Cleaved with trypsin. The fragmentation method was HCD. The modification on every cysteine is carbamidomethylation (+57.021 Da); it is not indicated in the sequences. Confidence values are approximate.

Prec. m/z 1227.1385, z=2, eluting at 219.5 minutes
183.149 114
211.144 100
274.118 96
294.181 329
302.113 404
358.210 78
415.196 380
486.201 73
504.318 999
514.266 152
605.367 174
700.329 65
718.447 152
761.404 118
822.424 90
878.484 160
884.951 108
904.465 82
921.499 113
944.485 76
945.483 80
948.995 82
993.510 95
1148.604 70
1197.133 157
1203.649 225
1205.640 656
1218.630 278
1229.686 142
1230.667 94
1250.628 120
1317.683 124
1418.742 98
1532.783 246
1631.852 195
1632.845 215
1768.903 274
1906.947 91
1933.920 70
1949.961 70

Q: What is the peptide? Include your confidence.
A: DWIVK[Carbamyl]HVNTNPLCDLTPIFK
Chance of being right: 95%
Alternative assignments: none

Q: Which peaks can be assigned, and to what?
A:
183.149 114 PL-CO internal
211.144 100 PL internal
274.118 96 a2+
294.181 329 y2+
302.113 404 b2+
358.210 78 PIF internal
415.196 380 b3+
486.201 73 PLCD internal
504.318 999 y4+
514.266 152 b4+
605.367 174 y5+
700.329 65 PLCDLT internal
718.447 152 y6+
761.404 118 ?
822.424 90 b6+
878.484 160 ?
884.951 108 y15++
904.465 82 b7-NH3+
921.499 113 b7+
944.485 76 ?
945.483 80 ?
948.995 82 ?
993.510 95 y8+
1148.604 70 ?
1197.133 157 ?
1203.649 225 y10+
1205.640 656 ?
1218.630 278 prec-NH3++
1229.686 142 ?
1230.667 94 ?
1250.628 120 b10+
1317.683 124 y11+
1418.742 98 y12+
1532.783 246 y13+
1631.852 195 y14+
1632.845 215 y14+ isotope
1768.903 274 y15+
1906.947 91 ?
1933.920 70 ?
1949.961 70 b16+